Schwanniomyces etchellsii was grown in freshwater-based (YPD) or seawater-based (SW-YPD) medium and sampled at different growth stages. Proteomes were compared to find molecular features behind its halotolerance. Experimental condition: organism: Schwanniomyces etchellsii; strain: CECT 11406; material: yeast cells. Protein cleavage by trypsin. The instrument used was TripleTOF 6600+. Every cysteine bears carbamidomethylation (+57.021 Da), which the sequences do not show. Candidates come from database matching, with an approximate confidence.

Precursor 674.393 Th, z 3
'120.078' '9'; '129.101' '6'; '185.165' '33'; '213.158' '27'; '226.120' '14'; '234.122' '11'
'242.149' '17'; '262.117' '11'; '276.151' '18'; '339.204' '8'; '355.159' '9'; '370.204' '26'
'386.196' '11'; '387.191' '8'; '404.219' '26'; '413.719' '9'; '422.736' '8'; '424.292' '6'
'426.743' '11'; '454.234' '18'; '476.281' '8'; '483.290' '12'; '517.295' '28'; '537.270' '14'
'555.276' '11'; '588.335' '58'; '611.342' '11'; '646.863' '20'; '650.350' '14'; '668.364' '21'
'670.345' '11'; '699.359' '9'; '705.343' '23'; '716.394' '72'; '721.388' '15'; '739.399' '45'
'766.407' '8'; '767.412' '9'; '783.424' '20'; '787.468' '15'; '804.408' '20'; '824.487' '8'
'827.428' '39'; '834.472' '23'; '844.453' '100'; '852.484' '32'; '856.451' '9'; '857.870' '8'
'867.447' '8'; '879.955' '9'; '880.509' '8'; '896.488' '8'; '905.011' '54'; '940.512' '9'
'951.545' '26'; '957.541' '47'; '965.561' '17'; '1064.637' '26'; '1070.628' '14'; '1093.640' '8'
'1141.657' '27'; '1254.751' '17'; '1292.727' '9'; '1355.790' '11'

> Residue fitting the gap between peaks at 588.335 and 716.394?
Between the peaks lies a gap of 128.059, matching glutamine (Q), for which the residue mass is 128.059.

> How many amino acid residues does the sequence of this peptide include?
18 residues in total.

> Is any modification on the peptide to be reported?
No.

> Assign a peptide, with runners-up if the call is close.
IVPQEVTIALLQQAIQEK
Assignment confidence: near certain
Next best: -

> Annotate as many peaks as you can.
[(276.15, "y_2"), (404.22, "y_3"), (517.30, "y_4"), (588.34, "y_5"), (716.39, "y_6"), (844.45, "y_7"), (422.74, "y_7++"), (957.54, "y_8"), (1070.63, "y_9"), (1141.66, "y_10"), (1254.75, "y_11"), (1355.79, "y_12"), (905.01, "y_16++"), (213.16, "b_2"), (880.51, "b_8"), (951.55, "b_9"), (1064.64, "b_10"), (129.10, "y_1-H2O"), (386.20, "y_3-H2O"), (387.19, "y_3-NH3"), (699.36, "y_6-NH3"), (827.43, "y_7-NH3"), (413.72, "y_7-H2O++"), (940.51, "y_8-NH3"), (896.49, "y_16-NH3++"), (185.17, "a_2"), (226.12, "int(PQ)"), (242.15, "int(LQ)"), (355.16, "int(PQE)"), (483.29, "int(LLQQ)"), (555.28, "int(PQEVT)"), (668.36, "int(PQEVTI)")]